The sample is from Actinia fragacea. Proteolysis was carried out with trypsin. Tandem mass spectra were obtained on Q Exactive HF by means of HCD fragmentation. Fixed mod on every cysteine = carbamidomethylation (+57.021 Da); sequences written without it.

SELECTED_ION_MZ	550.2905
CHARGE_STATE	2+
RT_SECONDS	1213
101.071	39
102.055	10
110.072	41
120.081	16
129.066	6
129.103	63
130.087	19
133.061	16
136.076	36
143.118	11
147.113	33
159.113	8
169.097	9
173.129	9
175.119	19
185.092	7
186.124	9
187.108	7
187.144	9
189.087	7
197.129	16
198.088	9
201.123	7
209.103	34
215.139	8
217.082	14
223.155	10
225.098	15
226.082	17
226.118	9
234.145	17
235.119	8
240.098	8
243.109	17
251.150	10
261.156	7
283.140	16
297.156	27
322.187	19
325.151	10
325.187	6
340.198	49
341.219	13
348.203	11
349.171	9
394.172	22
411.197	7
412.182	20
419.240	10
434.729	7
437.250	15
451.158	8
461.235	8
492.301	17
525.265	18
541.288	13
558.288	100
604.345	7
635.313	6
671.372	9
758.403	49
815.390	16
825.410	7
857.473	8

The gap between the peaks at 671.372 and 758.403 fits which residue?
Measured gap 87.031 versus residue mass 87.032: a match to serine (S).

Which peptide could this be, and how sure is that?
QNVSIPGQEK [secure]

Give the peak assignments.
a1 (101.071); Imm-E (102.055); y1-H2O (129.103); y1-NH3 (130.087); y1 (147.113); b2-H2O (225.098); b2-NH3 (226.082); b2 (243.109); int. PGQ (283.140); b3-NH3 (325.151); b4-H2O (411.197); b4-NH3 (412.182); y4 (461.235); b5-NH3 (525.265); p-H2O^2+ (541.288); y5 (558.288); y6 (671.372); y7 (758.403); y8 (857.473)

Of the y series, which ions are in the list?
y1, y4, y5, y6, y7 and y8.